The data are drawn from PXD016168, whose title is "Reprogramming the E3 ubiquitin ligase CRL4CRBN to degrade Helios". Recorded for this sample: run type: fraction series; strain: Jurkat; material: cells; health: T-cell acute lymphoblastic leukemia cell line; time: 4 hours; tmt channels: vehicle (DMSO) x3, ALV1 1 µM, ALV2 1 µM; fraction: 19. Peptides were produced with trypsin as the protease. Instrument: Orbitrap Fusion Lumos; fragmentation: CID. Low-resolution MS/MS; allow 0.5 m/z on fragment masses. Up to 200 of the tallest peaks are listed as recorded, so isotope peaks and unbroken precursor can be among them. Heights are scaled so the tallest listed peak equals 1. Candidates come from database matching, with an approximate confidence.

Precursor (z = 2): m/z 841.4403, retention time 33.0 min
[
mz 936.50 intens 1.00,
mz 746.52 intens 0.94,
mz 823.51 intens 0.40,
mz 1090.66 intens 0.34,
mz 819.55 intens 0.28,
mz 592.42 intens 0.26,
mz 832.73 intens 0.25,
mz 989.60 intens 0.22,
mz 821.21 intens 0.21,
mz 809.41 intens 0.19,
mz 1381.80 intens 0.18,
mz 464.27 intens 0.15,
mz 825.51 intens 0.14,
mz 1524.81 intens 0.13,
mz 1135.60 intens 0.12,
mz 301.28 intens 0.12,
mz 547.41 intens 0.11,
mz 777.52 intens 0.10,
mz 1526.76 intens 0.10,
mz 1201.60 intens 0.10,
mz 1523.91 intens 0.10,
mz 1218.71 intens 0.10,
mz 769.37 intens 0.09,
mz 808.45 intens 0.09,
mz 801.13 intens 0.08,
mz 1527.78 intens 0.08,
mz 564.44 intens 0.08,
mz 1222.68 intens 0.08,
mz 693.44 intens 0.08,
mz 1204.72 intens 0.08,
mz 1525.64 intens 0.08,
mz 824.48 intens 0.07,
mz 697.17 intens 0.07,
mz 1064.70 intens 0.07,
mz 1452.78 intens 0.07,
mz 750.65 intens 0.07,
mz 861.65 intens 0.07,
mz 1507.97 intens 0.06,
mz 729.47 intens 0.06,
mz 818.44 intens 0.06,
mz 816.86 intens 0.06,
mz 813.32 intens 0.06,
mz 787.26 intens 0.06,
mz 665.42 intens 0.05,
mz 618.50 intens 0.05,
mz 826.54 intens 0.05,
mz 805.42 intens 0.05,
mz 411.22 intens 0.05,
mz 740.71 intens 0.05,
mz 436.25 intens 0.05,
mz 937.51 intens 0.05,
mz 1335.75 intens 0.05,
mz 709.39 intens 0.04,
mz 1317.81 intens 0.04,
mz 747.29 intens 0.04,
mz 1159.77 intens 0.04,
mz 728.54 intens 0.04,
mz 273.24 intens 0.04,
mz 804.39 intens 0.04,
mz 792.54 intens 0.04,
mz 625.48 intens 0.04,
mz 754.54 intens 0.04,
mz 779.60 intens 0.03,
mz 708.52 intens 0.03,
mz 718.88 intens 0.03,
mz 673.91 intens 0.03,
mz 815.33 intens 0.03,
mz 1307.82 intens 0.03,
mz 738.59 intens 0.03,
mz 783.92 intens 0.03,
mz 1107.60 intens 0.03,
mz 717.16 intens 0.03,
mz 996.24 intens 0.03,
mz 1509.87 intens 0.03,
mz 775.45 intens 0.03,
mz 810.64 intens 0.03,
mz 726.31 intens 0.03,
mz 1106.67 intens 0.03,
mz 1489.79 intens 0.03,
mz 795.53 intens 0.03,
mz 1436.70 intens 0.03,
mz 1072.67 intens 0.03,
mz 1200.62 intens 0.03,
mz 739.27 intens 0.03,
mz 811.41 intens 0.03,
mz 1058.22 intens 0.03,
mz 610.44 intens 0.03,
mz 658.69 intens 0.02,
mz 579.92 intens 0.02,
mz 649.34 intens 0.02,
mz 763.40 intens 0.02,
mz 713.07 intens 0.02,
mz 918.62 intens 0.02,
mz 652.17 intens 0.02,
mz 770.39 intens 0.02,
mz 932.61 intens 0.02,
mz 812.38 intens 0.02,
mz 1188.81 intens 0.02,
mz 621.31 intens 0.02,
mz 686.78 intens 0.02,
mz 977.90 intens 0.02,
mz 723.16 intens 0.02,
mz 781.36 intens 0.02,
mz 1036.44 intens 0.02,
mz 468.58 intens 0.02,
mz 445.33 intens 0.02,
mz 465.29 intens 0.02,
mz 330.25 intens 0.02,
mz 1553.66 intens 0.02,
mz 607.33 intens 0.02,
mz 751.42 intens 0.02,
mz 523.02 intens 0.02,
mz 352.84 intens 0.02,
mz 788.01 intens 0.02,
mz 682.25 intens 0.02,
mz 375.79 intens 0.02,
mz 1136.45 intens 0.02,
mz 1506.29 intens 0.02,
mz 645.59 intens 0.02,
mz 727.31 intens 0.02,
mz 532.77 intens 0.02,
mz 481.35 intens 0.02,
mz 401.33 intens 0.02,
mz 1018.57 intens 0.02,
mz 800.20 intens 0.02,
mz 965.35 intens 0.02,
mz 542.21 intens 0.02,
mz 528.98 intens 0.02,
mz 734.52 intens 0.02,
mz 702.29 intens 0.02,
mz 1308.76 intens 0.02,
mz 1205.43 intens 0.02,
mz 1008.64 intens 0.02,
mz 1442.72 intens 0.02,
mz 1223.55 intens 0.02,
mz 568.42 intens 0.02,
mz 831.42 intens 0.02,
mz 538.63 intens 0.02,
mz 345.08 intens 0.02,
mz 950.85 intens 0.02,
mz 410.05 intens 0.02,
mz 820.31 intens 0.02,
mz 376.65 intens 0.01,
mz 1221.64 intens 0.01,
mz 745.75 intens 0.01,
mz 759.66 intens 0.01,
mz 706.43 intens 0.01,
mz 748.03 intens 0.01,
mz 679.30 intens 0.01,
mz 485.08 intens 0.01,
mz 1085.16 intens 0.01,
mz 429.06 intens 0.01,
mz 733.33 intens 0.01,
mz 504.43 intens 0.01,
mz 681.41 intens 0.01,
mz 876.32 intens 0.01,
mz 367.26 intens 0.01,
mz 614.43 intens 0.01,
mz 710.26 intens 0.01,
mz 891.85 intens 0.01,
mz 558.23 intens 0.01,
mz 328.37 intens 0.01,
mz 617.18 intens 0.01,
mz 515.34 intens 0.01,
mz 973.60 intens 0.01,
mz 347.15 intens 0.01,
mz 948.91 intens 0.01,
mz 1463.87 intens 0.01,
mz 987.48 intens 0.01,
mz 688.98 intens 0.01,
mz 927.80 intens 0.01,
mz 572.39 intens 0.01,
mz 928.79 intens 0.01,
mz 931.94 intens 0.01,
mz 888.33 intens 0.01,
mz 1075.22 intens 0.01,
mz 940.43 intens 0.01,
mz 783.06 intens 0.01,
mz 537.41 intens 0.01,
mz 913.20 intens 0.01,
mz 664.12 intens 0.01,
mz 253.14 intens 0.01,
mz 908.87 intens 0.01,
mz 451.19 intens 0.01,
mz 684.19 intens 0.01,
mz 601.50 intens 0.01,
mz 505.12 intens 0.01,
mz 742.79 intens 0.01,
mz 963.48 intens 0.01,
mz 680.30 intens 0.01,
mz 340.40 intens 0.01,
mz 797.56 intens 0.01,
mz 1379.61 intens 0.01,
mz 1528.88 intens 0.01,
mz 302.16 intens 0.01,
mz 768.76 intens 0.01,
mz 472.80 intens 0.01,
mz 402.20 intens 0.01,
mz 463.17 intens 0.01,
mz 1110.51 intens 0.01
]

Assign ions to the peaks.
b7: 936.50
y7: 746.52
y11: 1090.66
b3: 592.42
precursor-H2O++: 832.73
y10: 989.60
y13: 1381.80
b2: 464.27
b9: 1135.60
b1: 301.28
y5: 547.41
y12-NH3: 1201.60
y12: 1218.71
a3: 564.44
b10: 1222.68
b4: 693.44
b10-H2O: 1204.72
b8: 1064.70
b13: 1507.97
y7-NH3: 729.47
a4: 665.42
y6: 618.50
b7 M+1: 937.51
b11: 1335.75
b11-H2O: 1317.81
y7-H2O: 728.54
a1: 273.24
b13-H2O: 1489.79
y11-H2O: 1072.67
y12-H2O: 1200.62
b7-H2O: 918.62
y9: 932.61
b2 M+1: 465.29
b9 M+1: 1136.45
b10 M+1: 1223.55

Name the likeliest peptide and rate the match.
(tmt)-AYQTGADQASITAR [confident]

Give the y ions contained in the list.
y5, y6, y7, y9, y10, y11, y12 and y13.

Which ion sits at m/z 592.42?
m/z 592.42, ion b3, the first 3 residues (AYQ), charge 1+.

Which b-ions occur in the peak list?
b1, b2, b3, b4, b7, b8, b9, b10, b11 and b13.

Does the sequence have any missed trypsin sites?
Zero missed sites.